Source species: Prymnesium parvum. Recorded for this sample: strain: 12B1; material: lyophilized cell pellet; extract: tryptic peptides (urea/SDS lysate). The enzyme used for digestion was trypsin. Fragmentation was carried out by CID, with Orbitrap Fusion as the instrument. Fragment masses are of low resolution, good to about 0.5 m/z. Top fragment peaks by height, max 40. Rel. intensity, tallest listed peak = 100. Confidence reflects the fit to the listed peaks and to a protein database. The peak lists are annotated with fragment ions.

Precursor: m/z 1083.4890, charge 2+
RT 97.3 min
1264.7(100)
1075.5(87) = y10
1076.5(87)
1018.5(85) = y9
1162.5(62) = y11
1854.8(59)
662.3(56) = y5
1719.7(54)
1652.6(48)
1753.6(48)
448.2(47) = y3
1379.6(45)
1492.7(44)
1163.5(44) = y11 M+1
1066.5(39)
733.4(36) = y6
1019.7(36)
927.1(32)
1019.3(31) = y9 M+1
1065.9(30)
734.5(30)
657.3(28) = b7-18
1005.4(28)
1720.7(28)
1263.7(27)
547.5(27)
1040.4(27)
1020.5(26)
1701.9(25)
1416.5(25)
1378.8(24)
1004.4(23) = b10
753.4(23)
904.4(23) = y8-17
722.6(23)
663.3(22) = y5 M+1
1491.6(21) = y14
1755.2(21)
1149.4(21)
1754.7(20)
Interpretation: AAGLTTC(+57.02)LDTSGPGMADVWDK
Reliability: secure
Runners-up: none close
PTMs: carbamidomethylation on C7
Monoisotopic mass: 2164.9769 Da
Mass error: -6.2 ppm
Cleavages seen: 7 of 20
Precursor neutral mass: 2164.963 Da
Order not fixed by the main ion series: A1-C7, L8-T10, P13-M15, D17-V18, W19-K21